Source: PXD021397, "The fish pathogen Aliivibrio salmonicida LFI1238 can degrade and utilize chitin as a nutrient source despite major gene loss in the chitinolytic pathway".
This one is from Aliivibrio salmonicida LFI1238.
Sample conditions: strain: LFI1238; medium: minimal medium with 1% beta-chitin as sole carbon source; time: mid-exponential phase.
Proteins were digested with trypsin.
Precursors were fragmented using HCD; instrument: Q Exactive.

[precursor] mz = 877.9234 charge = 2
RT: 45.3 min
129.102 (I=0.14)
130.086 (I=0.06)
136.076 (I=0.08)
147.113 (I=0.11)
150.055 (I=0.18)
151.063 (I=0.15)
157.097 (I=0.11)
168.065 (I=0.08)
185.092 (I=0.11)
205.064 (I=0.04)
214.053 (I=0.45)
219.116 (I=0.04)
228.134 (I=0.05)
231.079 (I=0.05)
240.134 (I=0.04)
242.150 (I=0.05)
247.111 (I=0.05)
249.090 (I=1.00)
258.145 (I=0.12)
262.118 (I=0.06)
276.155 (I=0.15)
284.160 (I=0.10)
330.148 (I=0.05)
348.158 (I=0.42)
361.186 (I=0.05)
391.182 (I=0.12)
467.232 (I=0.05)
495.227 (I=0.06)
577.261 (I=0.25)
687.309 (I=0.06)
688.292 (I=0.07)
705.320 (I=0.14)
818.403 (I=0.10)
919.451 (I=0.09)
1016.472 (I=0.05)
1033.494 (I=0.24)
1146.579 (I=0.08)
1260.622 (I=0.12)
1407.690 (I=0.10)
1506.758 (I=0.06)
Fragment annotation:
- y1 +K, 147.113
- y2 +E, 276.155
- y3 +D, 391.182
- y4 +W, 577.261
- y5 +Q, 705.320
- y6 +L, 818.403
- y7 +T, 919.451
- y8 +N, 1033.494
- y9 +I, 1146.579
- y10 +N, 1260.622
- y11 +F, 1407.690
- y12 +V, 1506.758
- b2 +TM[Oxidation], 249.090
- b3 +V, 348.158
- b4 +F, 495.227
- y1-H2O, 129.102
- y1-NH3, 130.086
- y2-H2O, 258.145
- y5-H2O, 687.309
- y5-NH3, 688.292
- y8-NH3, 1016.472
- b2-CH4SO, 185.092
- b2-H2O, 231.079
- b3-CH4SO, 284.160
- b3-H2O, 330.148
- a4, 467.232
- internal M[Oxidation]V-CO, 219.116
- internal NI, 228.134
- internal LQ, 242.150
- internal M[Oxidation]V, 247.111
- internal FN, 262.118
- internal VFN, 361.186
Sequences that fit:
* TM[Oxidation]VFNINTLQWDEK | very strong
Modifications: oxidation on M2; Calculated monoisotopic mass: 1753.8345 Da; Cleavages seen: 12 of 13; Protein match: Glycerol kinase (glpK, B6ER09); Residues: 190-203; Measured neutral mass: 1753.832 Da; Order taken from the database: T1-M2